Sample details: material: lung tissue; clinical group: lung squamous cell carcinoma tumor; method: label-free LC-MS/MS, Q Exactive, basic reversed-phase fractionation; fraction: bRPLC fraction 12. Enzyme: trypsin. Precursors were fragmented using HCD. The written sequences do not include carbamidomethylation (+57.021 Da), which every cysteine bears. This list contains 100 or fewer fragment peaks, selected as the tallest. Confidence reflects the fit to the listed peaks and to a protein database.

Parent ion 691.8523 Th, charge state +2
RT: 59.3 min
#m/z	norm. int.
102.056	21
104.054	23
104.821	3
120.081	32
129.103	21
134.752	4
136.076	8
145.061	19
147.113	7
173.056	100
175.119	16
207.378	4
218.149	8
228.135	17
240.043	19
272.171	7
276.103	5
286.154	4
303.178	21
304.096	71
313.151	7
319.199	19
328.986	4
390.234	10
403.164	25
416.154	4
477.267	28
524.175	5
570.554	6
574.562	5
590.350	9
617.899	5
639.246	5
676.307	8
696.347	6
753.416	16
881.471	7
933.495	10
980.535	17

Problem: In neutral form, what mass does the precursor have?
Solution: Neutral mass = 2 × (m/z − 1.00728) = 1381.690 Da.

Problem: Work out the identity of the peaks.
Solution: 147.113 is y1, 218.149 is y2, 319.199 is y3, 390.234 is y4, 477.267 is y5, 590.350 is y6, 753.416 is y7, 881.471 is y8, 980.535 is y9, 173.056 is b1, 304.096 is b2, 403.164 is b3, 129.103 is y1-H2O, 145.061 is a1, 276.103 is a2, 228.135 is VQ internal, 102.056 is immonium E, 104.054 is immonium M, 136.076 is immonium Y

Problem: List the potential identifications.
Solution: [+43.0058]-EMVVQYISATAK (prob. 99%)

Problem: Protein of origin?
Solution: Protein diaphanous homolog 2 (DIAPH2, O60879), residues 137 to 148.

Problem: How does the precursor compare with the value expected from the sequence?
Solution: The calculated m/z is 691.8529, so the error is -0.8 ppm.

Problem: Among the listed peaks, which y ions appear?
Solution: y1, y2, y3, y4, y5, y6, y7, y8 and y9.